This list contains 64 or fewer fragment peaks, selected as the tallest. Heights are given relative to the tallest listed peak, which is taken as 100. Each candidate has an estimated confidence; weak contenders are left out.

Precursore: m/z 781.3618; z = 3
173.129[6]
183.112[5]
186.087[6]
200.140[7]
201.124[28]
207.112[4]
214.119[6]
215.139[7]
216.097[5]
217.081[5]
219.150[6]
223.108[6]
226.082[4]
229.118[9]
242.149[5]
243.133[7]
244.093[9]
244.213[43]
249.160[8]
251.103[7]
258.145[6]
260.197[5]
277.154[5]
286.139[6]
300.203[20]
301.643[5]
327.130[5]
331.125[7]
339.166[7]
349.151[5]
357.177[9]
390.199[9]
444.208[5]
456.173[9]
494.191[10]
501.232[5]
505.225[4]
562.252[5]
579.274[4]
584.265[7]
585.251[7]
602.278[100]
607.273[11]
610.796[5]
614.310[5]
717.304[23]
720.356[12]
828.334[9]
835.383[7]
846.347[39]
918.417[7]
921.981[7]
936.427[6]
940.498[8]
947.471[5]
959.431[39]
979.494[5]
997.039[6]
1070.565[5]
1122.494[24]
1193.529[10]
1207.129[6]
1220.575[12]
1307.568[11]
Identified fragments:
390.199	y3
505.225	y4
602.278	y5
301.643	y5++
717.304	y6
846.347	y7
959.431	y8
1122.494	y9
1193.529	y10
1307.568	y11
251.103	b2
494.191	b4
607.273	b5
720.356	b6
835.383	b7
936.427	b8
1220.575	b11
258.145	y2-H2O
584.265	y5-H2O
585.251	y5-NH3
828.334	y7-H2O
918.417	b8-H2O
223.108	a2
579.274	a5
173.129	int TV-CO
183.112	int TV-H2O
186.087	int NA
201.124	int TV
214.119	int VN
215.139	int EL-CO
216.097	int NE-CO
217.081	int DT
226.082	int NE-H2O
229.118	int LD
243.133	int EL
244.093	int NE
249.160	int YL-CO
277.154	int YL
327.130	int PDN
331.125	int SNE
339.166	int NEL-H2O
349.151	int NAY
357.177	int NEL
444.208	int SNEL
456.173	int PDNE
Peptide candidates: {"YSNELLDTVNAYLEDPDNEK": "99%"}
Mods: none | Molecular formula: C101H152N24O40 | Calculated mass: 2341.0598 Da | Precursor mass error: +1.6 ppm | Backbone bonds with an ion: 15 of 19 | Taxon: Entamoeba histolytica

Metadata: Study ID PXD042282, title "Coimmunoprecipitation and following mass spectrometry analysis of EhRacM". Organism of origin: Entamoeba histolytica HM-1:IMSS. The sample: strain: HM-1:IMSS; material: trophozoites; genotype: empty vector (pEhEx-HA mock); treatment: DSP crosslinking; medium: BIS medium; extract: anti-HA co-immunoprecipitation eluate. Proteins were cut into peptides with trypsin. Run on Orbitrap Fusion Lumos.